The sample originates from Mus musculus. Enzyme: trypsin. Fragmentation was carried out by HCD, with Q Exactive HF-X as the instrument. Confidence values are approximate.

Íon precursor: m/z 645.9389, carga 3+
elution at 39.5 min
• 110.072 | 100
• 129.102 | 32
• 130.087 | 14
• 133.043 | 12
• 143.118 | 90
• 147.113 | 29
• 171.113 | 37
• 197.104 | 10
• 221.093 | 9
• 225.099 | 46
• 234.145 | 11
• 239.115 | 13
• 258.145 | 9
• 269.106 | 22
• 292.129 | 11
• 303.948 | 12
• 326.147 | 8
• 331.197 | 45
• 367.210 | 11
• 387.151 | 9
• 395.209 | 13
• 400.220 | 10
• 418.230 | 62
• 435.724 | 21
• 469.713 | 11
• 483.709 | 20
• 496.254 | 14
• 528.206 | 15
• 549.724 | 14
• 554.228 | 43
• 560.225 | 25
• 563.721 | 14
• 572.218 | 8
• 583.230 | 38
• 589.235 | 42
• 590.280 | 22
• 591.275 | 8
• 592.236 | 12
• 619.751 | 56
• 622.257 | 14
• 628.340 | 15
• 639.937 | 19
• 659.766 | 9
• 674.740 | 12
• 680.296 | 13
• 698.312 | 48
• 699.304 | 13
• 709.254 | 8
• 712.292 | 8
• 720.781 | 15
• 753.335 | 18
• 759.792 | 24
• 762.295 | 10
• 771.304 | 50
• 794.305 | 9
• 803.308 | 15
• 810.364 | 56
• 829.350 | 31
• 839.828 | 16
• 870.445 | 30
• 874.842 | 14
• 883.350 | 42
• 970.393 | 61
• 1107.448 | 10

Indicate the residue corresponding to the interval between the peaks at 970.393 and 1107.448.
Gap: 137.055 | Match: histidine (H) | Residue mass: 137.059

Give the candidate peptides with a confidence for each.
AVSHTSDMHC[Carbamidomethyl]GYGDSPSK
Conf.: confident
Also possible: none in contention

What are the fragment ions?
110.072 imm(H) | 129.102 y1-H2O | 130.087 y1-NH3 | 133.043 imm(C(cam)) | 143.118 a2 | 147.113 y1 | 171.113 b2 | 197.104 internal SH-CO | 221.093 internal GY | 225.099 internal SH | 234.145 y2 | 239.115 internal HT | 258.145 b3 | 269.106 internal MH | 326.147 internal SHT | 331.197 y3 | 367.210 a4 | 387.151 internal DSPS | 395.209 b4 | 400.220 y4-H2O | 418.230 y4 | 483.709 b9++ | 496.254 b5 | 554.228 y10++ | 560.225 y15+++ | 563.721 b10++ | 583.230 b11-H2O++ | 589.235 y16+++ | 590.280 y6 | 592.236 b11++ | 619.751 y11++ | 622.257 y17+++ | 639.937 precursor-H2O+++ | 680.296 b7-H2O | 698.312 b7 | 720.781 y13++ | 753.335 y7 | 759.792 b14++ | 762.295 y14-H2O++ | 771.304 y14++ | 794.305 b15-H2O++ | 803.308 b15++ | 810.364 y8 | 829.350 b8 | 839.828 y15++ | 874.842 y16-NH3++ | 883.350 y16++ | 970.393 y9 | 1107.448 y10